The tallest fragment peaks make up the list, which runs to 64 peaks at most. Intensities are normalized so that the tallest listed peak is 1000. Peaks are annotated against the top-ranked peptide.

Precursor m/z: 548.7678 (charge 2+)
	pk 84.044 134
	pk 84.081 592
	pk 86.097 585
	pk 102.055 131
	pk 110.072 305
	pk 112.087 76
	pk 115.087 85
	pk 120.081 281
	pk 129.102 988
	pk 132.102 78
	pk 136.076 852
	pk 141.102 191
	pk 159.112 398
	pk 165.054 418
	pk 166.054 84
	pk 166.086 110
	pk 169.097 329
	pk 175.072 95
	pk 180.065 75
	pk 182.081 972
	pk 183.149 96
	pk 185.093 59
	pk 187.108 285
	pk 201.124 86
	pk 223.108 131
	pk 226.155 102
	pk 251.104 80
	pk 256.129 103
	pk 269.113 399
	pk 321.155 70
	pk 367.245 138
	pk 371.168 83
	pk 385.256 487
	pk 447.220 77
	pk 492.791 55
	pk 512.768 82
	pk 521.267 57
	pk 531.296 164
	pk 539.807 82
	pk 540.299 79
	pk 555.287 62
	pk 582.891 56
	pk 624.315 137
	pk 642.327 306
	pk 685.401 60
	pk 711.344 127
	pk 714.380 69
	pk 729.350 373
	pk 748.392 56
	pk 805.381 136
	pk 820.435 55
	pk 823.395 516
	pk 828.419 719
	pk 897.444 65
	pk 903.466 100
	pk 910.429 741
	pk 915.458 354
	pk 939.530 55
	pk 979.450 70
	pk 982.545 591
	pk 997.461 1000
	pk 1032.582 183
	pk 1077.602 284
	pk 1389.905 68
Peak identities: 997.461 is y9 | 182.081 is y1 | 136.076 is imm Y | 910.429 is y8 | 828.419 is b8 | 823.395 is y7 | 269.113 is y2 | 159.112 is a2 | 915.458 is b9 | 169.097 is b2-18 | 187.108 is b2 | 805.381 is y7-18 | 256.129 is b3-18 | 175.072 is int. SS | 251.104 is y2-18 | 112.087 is imm R-17 | 979.450 is y9-18 | 897.444 is b9-18 | 555.287 is int. PRSVD | 185.093 is int. SP
Proposed peptide: VSSPRSVDSY [moderate, 80%] or VSSPRSDVSY [very low, 15%]

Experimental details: The biological material was derived from Homo sapiens. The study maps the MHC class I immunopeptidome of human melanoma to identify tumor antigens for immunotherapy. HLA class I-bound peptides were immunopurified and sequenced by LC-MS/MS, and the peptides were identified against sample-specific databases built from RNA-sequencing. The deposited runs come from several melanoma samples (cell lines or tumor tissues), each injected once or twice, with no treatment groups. Undigested sample; no protease applied. Instrument used: orbitrap.